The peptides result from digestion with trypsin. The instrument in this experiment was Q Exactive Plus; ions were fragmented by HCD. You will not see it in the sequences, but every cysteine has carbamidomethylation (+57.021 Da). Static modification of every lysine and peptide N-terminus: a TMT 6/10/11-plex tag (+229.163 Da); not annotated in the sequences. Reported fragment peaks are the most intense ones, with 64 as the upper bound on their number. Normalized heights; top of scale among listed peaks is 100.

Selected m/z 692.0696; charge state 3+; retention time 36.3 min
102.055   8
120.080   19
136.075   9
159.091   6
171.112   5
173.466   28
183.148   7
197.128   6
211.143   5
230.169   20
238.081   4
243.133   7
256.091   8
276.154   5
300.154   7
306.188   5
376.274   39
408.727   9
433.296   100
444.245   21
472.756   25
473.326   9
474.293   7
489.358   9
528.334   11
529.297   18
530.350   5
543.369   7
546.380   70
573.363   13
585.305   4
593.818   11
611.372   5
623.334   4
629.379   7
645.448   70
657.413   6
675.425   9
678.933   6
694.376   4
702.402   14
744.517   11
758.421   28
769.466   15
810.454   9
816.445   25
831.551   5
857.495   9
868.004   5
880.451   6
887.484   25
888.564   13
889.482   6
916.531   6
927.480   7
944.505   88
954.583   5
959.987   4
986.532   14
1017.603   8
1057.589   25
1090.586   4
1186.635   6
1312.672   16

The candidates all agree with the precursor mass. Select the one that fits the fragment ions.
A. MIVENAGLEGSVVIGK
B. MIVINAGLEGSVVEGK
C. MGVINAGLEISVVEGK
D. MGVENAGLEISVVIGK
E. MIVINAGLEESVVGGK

Option A: MIVENAGLEGSVVIGK.

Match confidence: almost certain
Assigned peaks:
102.06	immonium E
171.11	GL internal
230.17	intact tag
243.13	LE internal
300.15	GLE internal
376.27	y1
433.30	y2
474.29	b2
546.38	y3
573.36	b3
645.45	y4
702.40	b4
744.52	y5
816.45	b5
831.55	y6
857.50	y15^2
887.48	b6
888.56	y7
927.48	b7-NH3
944.51	b7
1017.60	y8
1057.59	b8
1186.64	b9
1312.67	b11-H2O